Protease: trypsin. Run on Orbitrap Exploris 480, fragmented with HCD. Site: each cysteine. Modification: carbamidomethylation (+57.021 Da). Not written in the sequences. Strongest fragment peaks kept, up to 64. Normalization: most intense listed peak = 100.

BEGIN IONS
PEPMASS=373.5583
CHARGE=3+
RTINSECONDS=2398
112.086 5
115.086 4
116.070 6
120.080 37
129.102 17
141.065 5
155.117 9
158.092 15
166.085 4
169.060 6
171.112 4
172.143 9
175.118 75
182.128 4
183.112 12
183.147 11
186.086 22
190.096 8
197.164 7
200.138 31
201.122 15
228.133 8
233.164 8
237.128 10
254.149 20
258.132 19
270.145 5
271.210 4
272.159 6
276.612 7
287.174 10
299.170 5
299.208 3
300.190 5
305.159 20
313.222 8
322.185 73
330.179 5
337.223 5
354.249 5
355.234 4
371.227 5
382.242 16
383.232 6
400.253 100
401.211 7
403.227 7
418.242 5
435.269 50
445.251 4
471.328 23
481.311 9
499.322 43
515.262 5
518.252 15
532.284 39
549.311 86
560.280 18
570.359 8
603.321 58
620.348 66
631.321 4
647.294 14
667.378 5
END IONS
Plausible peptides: {"KASLVANLFR": "firm, 99%"}
Modifications: none | Calculated mass: 1117.6608 Da | Explained intensity: 78% | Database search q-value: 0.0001 | Order not shown by the fragments: K1-A2, S3-L4
Peak labels: {"175.118": "y1", "322.185": "y2", "435.269": "y3", "549.311": "y4", "620.348": "y5", "200.138": "b2", "400.253": "b4", "499.322": "b5", "570.359": "b6", "158.092": "y1-NH3", "305.159": "y2-NH3", "418.242": "y3-NH3", "532.284": "y4-NH3", "603.321": "y5-NH3", "182.128": "b2-H2O", "183.112": "b2-NH3", "270.145": "b3-NH3", "382.242": "b4-H2O", "481.311": "b5-H2O", "667.378": "b7-NH3", "172.143": "a2", "471.328": "a5", "171.112": "int(VA)", "186.086": "int(AN)", "201.122": "int(SL)", "228.133": "int(NL)", "254.149": "int(ASL-H2O)", "272.159": "int(ASL)", "299.170": "int(ANL)", "300.190": "int(SLV)", "371.227": "int(ASLV)", "112.086": "R-NH3 immonium", "120.080": "F immonium"}